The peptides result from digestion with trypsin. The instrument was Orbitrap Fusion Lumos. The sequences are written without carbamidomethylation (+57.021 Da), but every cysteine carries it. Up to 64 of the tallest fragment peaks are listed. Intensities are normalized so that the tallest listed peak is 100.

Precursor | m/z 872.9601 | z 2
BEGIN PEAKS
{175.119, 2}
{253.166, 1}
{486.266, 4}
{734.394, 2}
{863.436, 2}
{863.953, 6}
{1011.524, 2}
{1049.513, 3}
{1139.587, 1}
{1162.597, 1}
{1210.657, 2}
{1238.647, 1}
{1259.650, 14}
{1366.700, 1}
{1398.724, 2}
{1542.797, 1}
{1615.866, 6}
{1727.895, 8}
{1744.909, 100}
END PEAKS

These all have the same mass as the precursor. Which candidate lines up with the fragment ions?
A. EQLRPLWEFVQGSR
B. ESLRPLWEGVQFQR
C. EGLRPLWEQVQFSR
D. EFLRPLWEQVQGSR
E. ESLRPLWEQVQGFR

ESLRPLWEQVQGFR, candidate E.

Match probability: 0.99
Peak labels:
- y1, 175.119
- y6, 734.394
- y7, 863.436
- y8, 1049.513
- y9, 1162.597
- y10, 1259.650
- y13, 1615.866
- b4, 486.266
- b8, 1011.524
- b9, 1139.587
- b10, 1238.647
- b11, 1366.700
- y11-NH3, 1398.724
- a10, 1210.657
- prec-H2O 2+, 863.953
- prec, 1744.909